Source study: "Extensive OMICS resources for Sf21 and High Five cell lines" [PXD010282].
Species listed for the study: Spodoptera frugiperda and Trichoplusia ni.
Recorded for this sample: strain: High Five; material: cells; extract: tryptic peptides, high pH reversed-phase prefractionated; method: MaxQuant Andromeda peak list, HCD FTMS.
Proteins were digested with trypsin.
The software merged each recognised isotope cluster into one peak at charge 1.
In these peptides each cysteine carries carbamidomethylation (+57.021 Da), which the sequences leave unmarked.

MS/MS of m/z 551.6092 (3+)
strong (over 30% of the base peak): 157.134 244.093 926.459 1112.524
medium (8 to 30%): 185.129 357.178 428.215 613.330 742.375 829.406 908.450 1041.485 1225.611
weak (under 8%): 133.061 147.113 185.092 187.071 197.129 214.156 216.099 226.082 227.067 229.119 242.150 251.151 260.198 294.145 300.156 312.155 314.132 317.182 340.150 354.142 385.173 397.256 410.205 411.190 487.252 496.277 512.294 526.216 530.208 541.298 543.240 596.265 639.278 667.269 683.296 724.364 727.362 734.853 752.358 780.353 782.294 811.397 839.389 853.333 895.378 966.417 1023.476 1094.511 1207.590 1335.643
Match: AIDQIADPSETDHIK (0.99)
Chemical formula: C70H113N19O27
Monoisotopic mass: 1651.8053 Da
Precursor mass error: +0.3 ppm
Explained intensity: 86%
Bond coverage: 12 of 14
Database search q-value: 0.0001
Organism: Trichoplusia ni
Neutral mass: 1651.806 Da
Order taken from the database: A1-I2, T11-D12
Fragment annotation: y_1 at 147.113, a_2 at 157.134, PS internal at 185.092, b_2 at 185.129, AD internal at 187.071, QI-CO internal at 214.156, DQ-CO internal at 216.099, ID internal at 229.119, QI internal at 242.150, DQ internal at 244.093, HI internal at 251.151, y_2 at 260.198, b_3 at 300.156, TDH internal at 354.142, IDQ internal at 357.178, y_3 at 397.256, b_4-H2O at 410.205, b_4-NH3 at 411.190, b_4 at 428.215, PSETD internal at 530.208, b_5 at 541.298, y_5 at 613.330, PSETDH internal at 667.269, y_6-H2O at 724.364, b_7 at 727.362, y_13++ at 734.853, y_6 at 742.375, y_7-H2O at 811.397, y_7 at 829.406, y_8-H2O at 908.450, y_8 at 926.459, y_9 at 1041.485, y_10-H2O at 1094.511, y_10 at 1112.524, y_11-H2O at 1207.590, y_11 at 1225.611